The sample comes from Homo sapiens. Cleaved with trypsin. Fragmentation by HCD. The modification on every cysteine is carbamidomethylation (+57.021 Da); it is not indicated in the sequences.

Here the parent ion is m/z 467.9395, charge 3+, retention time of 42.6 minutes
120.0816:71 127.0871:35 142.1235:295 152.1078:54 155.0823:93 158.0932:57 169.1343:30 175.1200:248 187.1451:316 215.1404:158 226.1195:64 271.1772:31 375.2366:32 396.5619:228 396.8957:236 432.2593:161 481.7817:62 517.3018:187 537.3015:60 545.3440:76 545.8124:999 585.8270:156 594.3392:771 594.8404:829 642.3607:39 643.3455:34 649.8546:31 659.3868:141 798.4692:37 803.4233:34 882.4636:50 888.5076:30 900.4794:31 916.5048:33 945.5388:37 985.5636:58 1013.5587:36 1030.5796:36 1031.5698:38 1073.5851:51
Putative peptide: ITPGAFRNLGSLR, firm
Modified residues: none
Formula: C62H104N20O17
Share of listed intensity explained: 87%
Protein's organism: Homo sapiens
Neutral mass: 1400.797 Da
Interpreted peaks:
120.0816 71 imm. F
127.0871 35 PG-CO internal
142.1235 295 unknown
152.1078 54 unknown
155.0823 93 PG internal
158.0932 57 y1-NH3
169.1343 30 unknown
175.1200 248 y1
187.1451 316 a2
215.1404 158 b2
226.1195 64 PGA internal
271.1772 31 y2-NH3
375.2366 32 y3
396.5619 228 y11+++
396.8957 236 y11+++ M+1
432.2593 161 y4
481.7817 62 y8++
517.3018 187 y9++
537.3015 60 y10-NH3++
545.3440 76 y5
545.8124 999 y10++
585.8270 156 y11-NH3++
594.3392 771 y11++
594.8404 829 y11++ M+1
642.3607 39 y6-NH3
643.3455 34 unknown
649.8546 31 unknown
659.3868 141 y6
798.4692 37 y7-NH3
803.4233 34 unknown
882.4636 50 unknown
888.5076 30 unknown
900.4794 31 unknown
916.5048 33 unknown
945.5388 37 y8-NH3
985.5636 58 unknown
1013.5587 36 unknown
1030.5796 36 unknown
1031.5698 38 unknown
1073.5851 51 y10-NH3